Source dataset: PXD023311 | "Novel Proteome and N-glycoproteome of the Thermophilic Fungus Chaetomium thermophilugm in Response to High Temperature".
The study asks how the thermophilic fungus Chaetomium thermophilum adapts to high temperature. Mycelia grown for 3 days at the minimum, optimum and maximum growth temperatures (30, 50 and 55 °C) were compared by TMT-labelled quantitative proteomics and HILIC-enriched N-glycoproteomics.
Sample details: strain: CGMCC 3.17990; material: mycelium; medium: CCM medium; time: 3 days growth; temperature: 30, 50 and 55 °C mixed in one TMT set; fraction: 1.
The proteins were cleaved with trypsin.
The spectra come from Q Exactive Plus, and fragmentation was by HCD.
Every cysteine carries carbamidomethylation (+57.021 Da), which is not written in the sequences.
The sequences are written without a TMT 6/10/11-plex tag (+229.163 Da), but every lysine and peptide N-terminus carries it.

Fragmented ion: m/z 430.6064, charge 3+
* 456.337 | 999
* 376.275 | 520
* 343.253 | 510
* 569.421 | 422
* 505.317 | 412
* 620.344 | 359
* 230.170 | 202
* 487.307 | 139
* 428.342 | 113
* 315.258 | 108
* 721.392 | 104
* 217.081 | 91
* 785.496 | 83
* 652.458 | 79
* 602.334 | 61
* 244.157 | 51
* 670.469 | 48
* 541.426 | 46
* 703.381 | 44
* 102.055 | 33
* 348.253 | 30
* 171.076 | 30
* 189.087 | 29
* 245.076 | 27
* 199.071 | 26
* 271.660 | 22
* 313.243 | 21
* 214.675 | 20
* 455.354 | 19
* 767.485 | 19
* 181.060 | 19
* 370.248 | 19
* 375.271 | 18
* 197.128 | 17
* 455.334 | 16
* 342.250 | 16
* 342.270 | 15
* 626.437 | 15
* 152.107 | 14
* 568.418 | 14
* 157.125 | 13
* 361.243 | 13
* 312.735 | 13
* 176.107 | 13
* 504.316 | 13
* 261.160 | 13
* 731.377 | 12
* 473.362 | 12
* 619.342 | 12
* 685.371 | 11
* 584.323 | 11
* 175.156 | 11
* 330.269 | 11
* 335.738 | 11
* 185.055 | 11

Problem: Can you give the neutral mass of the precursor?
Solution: Neutral mass = 3 × (m/z − 1.00728) = 1288.797 Da.

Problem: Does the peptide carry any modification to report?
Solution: No modifications to list.

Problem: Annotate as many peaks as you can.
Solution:
456.337: b2
376.275: y1
343.253: b1
569.421: b3
505.317: y2
620.344: y3
230.170: intact tag
487.307: y2-H2O
428.342: a2
315.258: a1
721.392: y4
217.081: int TD
785.496: b5
652.458: b4-H2O
602.334: y3-H2O
244.157: y2-H2O++
670.469: b4
541.426: a3
703.381: y4-H2O
102.055: Imm-E
189.087: int TD-CO
245.076: int DE
199.071: int TD-H2O
767.485: b5-H2O

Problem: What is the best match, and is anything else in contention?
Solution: LILTDEK - secure

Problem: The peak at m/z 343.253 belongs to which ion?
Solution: m/z 343.253, ion b1, the first residue (L), charge 1+.